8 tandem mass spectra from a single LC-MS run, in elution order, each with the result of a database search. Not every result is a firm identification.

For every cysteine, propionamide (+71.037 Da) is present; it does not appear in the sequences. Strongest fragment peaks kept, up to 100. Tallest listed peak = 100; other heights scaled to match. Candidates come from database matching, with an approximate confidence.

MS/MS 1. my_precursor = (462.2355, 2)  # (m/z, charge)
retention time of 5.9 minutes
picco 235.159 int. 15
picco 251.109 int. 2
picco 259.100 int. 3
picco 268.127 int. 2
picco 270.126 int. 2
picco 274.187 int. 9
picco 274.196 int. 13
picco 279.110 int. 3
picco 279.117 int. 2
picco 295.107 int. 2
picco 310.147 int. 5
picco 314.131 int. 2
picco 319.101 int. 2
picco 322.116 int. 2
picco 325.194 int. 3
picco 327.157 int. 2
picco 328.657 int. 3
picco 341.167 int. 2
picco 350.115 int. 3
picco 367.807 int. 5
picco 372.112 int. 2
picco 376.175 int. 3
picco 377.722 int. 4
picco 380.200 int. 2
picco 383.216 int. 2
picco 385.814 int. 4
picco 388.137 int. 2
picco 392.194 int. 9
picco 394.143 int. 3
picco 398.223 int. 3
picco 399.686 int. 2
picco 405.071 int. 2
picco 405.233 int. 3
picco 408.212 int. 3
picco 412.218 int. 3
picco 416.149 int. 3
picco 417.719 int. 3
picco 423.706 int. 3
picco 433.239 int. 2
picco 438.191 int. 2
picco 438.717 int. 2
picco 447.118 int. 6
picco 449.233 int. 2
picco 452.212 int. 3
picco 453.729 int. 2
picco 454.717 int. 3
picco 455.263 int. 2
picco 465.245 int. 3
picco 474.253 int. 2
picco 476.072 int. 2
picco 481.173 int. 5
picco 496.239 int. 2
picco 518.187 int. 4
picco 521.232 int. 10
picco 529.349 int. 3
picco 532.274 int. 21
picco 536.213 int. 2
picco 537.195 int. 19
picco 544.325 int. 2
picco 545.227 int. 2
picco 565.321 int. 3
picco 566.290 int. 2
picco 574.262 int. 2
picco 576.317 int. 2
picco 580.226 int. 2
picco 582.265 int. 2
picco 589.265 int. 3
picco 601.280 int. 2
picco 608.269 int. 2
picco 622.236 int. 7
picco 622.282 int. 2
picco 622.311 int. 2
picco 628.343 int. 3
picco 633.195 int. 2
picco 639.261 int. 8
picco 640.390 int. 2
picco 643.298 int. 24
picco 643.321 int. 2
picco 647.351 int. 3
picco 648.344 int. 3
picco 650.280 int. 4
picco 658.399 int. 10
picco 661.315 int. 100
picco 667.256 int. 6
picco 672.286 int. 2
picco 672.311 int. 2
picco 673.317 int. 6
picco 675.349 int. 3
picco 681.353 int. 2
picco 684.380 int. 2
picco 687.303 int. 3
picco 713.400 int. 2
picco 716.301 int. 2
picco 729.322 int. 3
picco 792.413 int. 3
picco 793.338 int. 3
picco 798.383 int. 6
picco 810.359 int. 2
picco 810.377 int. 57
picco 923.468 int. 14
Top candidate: no reliable match
Measured neutral mass: 922.456 Da

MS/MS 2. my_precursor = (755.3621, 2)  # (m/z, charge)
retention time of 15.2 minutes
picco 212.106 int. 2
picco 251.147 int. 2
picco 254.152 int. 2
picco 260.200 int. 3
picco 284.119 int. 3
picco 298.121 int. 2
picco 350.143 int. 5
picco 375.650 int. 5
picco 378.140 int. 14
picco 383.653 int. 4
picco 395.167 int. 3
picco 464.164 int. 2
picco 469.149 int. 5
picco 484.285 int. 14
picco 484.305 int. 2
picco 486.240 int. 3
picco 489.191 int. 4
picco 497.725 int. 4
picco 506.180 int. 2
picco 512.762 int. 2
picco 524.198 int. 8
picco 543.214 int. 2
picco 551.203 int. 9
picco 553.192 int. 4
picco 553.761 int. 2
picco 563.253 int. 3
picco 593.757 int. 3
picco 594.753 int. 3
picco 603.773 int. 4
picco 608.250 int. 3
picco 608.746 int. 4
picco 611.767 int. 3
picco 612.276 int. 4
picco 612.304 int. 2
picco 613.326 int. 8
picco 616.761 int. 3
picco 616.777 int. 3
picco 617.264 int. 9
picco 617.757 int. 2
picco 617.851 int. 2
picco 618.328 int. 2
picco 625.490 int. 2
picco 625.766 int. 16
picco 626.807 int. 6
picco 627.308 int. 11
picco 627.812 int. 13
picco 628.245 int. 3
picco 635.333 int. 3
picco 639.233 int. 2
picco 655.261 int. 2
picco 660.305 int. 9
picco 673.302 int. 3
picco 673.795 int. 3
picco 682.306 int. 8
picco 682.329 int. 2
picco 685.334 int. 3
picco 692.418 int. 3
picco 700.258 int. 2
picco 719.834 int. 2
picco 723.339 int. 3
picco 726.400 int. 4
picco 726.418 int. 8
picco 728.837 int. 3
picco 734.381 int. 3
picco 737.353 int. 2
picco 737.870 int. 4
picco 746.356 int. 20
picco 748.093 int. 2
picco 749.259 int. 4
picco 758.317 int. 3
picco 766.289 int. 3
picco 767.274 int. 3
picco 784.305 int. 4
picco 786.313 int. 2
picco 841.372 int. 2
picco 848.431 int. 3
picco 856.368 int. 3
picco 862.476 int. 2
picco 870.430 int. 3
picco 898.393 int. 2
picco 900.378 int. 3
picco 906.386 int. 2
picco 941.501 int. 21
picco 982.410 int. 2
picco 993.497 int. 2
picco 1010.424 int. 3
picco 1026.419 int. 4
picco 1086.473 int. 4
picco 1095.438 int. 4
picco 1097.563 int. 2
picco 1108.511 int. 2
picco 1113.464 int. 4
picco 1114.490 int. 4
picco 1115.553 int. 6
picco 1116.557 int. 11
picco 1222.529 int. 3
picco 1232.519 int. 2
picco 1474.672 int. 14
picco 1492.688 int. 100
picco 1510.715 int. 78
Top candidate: QEHCSQLESHLK - confident, 99%
Matched intensity: 29%
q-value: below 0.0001
Measured neutral mass: 1508.710 Da
What each peak is:
260.200	y2
378.140	b3-NH3
383.653	b6-H2O++
395.167	b3
484.285	y4
551.203	b4-H2O
613.326	y5
616.761	b10-H2O++
625.766	b10++
626.807	y10++
673.302	b11-H2O++
673.795	b11-NH3++
682.306	b11++
682.329	y11-H2O++
726.418	y6
746.356	parent-H2O++
766.289	b6-H2O
767.274	b6-NH3
784.305	b6
941.501	y8
1026.419	b8
1095.438	b9-H2O
1113.464	b9
1115.553	y9
1232.519	b10-H2O

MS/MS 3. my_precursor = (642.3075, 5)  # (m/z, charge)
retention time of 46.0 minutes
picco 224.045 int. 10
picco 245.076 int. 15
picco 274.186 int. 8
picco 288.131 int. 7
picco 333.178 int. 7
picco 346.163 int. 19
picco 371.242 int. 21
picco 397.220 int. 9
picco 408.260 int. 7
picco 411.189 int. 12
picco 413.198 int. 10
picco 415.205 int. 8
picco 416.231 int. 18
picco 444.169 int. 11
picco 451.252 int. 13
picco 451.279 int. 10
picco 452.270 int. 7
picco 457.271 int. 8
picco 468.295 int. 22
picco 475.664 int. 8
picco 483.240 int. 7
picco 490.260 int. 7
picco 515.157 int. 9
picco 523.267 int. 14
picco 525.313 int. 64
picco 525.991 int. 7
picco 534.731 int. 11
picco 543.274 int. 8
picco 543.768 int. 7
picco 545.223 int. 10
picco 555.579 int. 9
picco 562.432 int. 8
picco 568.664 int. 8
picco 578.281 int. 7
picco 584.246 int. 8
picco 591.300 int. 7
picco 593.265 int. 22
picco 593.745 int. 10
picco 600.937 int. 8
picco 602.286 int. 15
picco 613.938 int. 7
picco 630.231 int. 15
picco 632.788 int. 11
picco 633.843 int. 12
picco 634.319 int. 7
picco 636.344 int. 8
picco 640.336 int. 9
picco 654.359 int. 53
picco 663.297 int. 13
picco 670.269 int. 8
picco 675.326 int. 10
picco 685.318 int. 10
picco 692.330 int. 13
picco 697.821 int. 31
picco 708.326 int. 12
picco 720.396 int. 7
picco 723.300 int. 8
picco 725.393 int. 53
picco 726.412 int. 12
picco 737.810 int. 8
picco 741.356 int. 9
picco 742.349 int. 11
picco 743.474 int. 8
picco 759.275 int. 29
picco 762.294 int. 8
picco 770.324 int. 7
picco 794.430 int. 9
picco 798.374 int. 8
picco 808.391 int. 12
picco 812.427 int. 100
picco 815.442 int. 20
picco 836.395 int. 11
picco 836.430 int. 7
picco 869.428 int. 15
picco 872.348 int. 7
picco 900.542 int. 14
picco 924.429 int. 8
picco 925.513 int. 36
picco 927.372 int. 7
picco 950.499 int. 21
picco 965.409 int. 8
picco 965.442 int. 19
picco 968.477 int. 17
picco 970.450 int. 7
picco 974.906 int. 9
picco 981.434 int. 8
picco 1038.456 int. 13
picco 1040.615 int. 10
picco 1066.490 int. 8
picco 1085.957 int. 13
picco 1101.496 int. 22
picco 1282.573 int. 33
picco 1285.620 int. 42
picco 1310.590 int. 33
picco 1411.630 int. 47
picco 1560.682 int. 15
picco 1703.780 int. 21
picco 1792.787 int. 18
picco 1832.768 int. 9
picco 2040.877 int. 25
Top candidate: AHHPTSQHGDLETPSSGDEGEILSAEGPPVR - probable, 90%
Matched intensity: 37%
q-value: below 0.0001
Measured neutral mass: 3206.501 Da
What each peak is:
274.186	y2
346.163	b3
371.242	y3
468.295	y4
525.313	y5
534.731	b10++
636.344	y6-H2O
654.359	y6
697.821	b13-NH3++
725.393	y7
741.356	b7-H2O
794.430	y8-H2O
798.374	b15++
812.427	y8
925.513	y9
1310.590	b12
1411.630	b13
2040.877	b20

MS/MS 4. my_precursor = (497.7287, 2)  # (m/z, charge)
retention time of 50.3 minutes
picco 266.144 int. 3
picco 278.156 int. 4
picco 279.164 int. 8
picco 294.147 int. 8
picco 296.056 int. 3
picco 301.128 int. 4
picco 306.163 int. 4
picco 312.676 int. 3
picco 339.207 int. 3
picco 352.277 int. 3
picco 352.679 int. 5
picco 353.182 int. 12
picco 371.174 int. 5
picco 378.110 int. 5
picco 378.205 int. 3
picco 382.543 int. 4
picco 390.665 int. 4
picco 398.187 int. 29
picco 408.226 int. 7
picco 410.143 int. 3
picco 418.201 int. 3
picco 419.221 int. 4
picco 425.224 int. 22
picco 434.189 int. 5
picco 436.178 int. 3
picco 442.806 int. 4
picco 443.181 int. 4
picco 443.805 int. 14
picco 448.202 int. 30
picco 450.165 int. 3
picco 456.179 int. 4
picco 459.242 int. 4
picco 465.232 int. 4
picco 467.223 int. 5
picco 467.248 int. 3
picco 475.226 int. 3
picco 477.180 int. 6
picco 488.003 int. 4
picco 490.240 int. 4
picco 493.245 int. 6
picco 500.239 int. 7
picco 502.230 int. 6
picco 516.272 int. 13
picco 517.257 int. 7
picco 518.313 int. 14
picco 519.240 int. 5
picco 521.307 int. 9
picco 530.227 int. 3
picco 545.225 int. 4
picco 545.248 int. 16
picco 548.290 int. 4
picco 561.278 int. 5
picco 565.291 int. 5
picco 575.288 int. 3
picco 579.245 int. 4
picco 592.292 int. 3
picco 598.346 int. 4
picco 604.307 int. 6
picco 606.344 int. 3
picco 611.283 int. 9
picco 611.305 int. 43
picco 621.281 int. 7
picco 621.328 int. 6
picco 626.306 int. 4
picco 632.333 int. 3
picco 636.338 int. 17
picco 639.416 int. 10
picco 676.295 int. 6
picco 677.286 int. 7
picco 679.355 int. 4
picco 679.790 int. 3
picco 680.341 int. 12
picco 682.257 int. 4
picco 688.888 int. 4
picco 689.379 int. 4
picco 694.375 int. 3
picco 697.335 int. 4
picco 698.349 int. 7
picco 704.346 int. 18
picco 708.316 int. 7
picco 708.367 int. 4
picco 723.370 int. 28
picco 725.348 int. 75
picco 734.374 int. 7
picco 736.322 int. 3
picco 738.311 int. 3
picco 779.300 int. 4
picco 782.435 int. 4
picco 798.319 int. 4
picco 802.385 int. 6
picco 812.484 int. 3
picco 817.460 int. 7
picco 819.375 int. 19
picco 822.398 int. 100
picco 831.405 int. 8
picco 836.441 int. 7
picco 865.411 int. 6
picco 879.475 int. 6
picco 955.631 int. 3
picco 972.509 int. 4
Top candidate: GDPNWFMK - likely, 80%
Measured neutral mass: 993.443 Da
What each peak is:
278.156	y2
398.187	int PNW
425.224	y3
448.202	int NWF
579.245	int NWFM
611.305	y4
676.295	int PNWFM
708.316	y5-NH3
725.348	y5
822.398	y6

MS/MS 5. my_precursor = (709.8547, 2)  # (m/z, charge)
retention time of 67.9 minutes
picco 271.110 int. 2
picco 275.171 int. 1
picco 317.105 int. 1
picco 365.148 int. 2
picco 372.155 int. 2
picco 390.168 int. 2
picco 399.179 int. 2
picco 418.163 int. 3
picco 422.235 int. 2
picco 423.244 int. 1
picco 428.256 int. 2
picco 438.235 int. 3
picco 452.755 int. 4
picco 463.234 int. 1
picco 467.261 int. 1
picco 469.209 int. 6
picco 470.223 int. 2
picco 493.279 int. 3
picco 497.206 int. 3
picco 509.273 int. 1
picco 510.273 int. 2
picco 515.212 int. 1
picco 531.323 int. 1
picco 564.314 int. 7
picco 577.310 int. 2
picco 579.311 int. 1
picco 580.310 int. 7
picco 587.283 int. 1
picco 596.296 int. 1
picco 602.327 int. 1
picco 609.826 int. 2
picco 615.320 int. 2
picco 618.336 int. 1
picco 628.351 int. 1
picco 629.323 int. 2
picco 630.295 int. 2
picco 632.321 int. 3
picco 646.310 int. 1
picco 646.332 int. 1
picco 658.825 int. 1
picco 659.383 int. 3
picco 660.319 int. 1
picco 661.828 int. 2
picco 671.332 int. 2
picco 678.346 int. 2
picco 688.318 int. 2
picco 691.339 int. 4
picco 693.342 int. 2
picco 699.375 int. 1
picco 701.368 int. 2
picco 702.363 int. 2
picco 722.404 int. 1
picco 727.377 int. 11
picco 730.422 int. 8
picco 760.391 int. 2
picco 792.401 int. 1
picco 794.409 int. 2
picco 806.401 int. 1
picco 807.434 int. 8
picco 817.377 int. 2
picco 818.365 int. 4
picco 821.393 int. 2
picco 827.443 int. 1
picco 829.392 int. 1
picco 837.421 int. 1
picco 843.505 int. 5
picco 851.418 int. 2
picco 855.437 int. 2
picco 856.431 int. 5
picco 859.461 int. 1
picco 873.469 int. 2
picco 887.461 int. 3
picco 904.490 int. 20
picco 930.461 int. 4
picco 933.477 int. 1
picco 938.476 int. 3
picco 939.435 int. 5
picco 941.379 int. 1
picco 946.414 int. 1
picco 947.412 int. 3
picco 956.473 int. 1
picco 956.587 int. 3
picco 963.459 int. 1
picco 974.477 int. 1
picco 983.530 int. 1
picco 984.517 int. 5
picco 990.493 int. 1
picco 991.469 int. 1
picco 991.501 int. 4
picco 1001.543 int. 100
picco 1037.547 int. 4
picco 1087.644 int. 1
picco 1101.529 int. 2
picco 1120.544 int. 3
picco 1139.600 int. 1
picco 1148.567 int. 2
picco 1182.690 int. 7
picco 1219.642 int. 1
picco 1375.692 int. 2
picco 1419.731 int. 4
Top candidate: unassigned
Measured neutral mass: 1417.695 Da

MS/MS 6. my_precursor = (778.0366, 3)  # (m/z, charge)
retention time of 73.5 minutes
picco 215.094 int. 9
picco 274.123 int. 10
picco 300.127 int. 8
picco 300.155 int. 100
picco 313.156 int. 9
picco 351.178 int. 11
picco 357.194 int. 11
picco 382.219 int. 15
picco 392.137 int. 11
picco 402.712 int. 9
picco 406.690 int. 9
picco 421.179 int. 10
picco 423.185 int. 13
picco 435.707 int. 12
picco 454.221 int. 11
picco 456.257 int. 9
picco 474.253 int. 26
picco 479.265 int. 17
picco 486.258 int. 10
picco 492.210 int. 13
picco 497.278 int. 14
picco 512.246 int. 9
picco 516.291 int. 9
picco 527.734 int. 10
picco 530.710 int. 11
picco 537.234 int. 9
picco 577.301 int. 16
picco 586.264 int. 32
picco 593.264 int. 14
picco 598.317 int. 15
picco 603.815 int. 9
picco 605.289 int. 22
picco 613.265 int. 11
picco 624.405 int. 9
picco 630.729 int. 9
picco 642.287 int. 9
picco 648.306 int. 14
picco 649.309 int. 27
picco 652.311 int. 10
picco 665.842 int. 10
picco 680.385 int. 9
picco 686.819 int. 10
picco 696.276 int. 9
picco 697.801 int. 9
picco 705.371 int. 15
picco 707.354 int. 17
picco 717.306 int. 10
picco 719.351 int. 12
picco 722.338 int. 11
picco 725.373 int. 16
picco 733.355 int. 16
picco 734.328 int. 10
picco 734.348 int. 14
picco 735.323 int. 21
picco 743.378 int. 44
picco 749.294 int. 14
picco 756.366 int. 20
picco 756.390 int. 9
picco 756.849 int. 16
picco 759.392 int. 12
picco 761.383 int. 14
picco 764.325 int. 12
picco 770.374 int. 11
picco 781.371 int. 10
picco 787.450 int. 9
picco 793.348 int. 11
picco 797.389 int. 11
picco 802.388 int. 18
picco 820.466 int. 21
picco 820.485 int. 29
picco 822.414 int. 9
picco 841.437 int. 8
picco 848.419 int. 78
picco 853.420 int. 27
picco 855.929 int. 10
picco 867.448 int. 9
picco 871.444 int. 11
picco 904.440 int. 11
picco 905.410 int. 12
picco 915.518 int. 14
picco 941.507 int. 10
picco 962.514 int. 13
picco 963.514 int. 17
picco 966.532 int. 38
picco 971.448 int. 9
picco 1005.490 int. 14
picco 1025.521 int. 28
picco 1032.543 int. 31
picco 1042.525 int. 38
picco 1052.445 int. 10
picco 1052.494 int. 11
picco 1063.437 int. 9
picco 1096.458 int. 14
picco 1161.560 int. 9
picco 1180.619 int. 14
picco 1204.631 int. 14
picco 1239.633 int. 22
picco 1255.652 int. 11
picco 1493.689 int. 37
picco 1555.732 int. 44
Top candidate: YEQAIQCYTEAISLCPTEK - confident, 99%
Matched intensity: 19%
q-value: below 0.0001
Measured neutral mass: 2331.088 Da
What each peak is:
421.179	b3
474.253	y4
492.210	b4
577.301	a5
605.289	b5
648.306	y5
733.355	b6
743.378	y6-H2O
761.383	y6
848.419	y7
1032.543	y9
1052.445	b8-H2O
1161.560	y10

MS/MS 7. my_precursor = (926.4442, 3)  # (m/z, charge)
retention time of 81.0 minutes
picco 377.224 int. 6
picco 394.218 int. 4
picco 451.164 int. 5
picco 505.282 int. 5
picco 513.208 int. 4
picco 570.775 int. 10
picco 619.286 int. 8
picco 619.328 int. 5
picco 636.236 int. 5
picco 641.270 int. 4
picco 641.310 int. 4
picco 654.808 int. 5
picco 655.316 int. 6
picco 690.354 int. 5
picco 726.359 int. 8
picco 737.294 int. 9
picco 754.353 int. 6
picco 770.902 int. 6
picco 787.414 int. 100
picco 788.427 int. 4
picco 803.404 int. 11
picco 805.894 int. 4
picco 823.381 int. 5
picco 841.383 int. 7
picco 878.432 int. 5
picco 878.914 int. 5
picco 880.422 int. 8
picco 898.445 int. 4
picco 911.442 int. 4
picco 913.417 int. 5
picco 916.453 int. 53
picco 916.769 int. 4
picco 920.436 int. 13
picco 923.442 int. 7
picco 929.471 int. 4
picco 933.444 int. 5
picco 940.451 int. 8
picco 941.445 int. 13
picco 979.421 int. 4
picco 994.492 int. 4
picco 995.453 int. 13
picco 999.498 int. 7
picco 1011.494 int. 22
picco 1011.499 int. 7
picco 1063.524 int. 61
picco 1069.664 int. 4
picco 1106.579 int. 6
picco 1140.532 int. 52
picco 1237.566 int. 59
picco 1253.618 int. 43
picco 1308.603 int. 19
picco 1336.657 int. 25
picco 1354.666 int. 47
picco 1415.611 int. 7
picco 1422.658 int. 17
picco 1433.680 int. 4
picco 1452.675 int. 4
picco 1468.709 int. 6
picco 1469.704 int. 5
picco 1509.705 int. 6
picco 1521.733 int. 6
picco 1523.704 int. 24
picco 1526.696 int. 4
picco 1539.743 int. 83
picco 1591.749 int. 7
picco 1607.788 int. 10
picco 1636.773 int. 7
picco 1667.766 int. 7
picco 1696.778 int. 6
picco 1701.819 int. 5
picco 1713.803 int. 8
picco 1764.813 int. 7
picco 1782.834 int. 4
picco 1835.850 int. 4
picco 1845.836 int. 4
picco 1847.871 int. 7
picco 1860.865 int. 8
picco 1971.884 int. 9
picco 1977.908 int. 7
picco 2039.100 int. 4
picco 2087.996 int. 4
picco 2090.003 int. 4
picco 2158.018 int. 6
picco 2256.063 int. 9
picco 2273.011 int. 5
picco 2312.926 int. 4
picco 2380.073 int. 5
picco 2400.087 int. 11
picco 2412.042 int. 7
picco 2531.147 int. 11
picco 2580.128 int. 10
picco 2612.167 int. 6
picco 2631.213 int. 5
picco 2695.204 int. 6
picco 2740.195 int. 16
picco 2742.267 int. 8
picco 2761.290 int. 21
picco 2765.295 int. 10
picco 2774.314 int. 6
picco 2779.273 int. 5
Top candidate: no confident match
Measured neutral mass: 2776.311 Da
Part of the spectrum fits: AYHEQLTVAEITNACFEPANQMVK (3+), giving y3 377.224, y4 505.282, y5 619.328, y7 787.414, y8 916.453, y9 1063.524, y10 1237.566, y11 1308.603, y12 1422.658, y13 1523.704, y14 1636.773

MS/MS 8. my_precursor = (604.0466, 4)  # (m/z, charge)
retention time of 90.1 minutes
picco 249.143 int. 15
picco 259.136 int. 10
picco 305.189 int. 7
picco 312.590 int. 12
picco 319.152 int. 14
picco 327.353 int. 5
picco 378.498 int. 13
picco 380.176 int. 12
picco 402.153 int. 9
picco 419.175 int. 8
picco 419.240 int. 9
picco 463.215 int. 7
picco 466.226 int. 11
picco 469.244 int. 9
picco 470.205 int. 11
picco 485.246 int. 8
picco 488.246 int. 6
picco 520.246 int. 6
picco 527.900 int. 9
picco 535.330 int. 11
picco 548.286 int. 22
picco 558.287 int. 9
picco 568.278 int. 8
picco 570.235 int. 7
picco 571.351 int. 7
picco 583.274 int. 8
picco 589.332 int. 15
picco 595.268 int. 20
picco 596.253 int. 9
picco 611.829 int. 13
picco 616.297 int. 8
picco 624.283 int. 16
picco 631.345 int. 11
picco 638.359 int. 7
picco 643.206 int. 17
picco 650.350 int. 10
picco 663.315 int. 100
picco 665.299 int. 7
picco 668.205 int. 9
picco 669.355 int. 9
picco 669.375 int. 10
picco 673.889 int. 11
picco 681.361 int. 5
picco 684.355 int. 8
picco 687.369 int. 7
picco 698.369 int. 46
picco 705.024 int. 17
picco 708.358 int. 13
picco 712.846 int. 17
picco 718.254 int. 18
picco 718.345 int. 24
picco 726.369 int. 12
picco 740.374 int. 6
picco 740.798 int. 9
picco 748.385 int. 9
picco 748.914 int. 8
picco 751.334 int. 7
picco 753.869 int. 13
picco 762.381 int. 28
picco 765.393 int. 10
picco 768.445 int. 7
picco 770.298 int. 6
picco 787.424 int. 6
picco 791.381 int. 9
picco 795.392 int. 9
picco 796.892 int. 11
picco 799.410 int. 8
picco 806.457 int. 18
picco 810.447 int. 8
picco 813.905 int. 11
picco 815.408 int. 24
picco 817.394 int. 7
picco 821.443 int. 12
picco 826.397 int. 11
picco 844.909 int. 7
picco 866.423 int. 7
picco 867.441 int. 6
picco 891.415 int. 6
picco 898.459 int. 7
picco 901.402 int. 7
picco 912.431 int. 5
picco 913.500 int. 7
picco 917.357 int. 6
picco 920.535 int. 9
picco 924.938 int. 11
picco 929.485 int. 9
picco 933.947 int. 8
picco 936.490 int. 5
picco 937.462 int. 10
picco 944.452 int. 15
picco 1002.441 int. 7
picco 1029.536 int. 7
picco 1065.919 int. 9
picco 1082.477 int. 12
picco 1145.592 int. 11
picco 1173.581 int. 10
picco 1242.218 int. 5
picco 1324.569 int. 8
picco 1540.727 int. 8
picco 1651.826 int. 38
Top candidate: not identified
Measured neutral mass: 2412.157 Da

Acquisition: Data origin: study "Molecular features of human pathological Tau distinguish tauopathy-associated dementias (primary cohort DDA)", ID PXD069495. In terms of species, the sample is from Homo sapiens. Experimental condition: material: cerebral cortex; clinical group: Alzheimer disease; extract: sarkosyl-insoluble fraction. Cleaved with trypsin. The measurements were made on timsTOF Pro.